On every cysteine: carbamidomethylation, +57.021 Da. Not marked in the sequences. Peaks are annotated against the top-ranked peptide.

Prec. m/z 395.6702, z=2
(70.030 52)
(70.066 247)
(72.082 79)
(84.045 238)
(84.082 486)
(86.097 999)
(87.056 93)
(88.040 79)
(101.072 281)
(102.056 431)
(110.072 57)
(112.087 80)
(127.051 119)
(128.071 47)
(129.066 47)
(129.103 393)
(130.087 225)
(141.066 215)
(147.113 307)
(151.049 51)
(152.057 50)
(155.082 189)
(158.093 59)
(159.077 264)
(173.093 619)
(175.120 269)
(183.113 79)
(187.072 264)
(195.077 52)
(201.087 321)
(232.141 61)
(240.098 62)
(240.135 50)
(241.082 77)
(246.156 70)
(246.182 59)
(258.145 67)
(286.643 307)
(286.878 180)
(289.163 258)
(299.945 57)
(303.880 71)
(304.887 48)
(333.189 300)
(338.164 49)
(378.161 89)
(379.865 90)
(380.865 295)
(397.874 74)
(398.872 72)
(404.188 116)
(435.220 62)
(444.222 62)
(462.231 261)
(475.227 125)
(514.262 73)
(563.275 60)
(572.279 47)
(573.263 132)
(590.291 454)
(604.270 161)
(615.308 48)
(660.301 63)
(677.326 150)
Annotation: {"y1+ +R": 175.120, "y2+ +G": 232.141, "y3+ +G": 289.163, "y4+ +D": 404.188, "y5+ +A": 475.227, "y6+ +E": 604.270, "b2+ +GE": 187.072, "y1-NH3+": 158.093, "a2+": 159.077, "imm E-H2O": 84.045, "imm D": 88.040, "imm E": 102.056, "imm R-NH3": 112.087}
Proposed peptides: {"GEEADGGR": "90%"}
Calculated monoisotopic mass: 789.3253 Da
Mass error: +0.7 ppm
Bond coverage: 6 of 7
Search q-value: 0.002

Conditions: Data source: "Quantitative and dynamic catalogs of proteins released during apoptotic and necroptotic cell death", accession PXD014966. Source species: Homo sapiens. Sample conditions: time: 7 h; method: label-free. The protease used was trypsin. The experiment used HCD for fragmentation.